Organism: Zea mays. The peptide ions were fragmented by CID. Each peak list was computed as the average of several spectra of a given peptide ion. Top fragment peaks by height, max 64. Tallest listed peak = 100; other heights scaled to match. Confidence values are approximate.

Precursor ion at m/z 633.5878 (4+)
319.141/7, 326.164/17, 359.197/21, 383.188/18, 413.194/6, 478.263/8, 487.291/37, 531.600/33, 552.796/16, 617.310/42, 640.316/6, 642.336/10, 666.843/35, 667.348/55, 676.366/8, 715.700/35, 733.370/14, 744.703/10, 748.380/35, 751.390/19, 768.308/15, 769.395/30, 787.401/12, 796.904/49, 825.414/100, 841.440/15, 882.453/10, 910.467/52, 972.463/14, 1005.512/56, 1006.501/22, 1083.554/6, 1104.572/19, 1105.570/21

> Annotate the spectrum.
y3 +PSR 359.197; y4 +K 487.291; y6 +YH 787.401; y8 +AF 1005.512; y9 +V 1104.572; y9²⁺ 552.796; y10²⁺ +E 617.310; y11²⁺ +V 666.843; y12²⁺ +Y 748.380; y13²⁺ +P 796.904; y13³⁺ 531.600; y14²⁺ +G 825.414; y16²⁺ +GI 910.467; y19³⁺ +PEV 715.700; y20³⁺ +S 744.703; b8 769.395; b8-H2O 751.390; int. PEV 326.164; int. PEVG 383.188; int. SPEV 413.194; y11²⁺ 13C 667.348; y8 13C 1006.501; y9 13C 1105.570

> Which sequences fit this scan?
VLSSPEVGIGPYVEVAFYHKPSR, almost certain

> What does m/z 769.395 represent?
Ion b8 is the peak at m/z 769.395: the first 8 residues (VLSSPEVG), charge 1+.

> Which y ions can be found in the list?
y3, y4, y6, y8, y9, y10, y11, y12, y13, y14, y16, y19 and y20.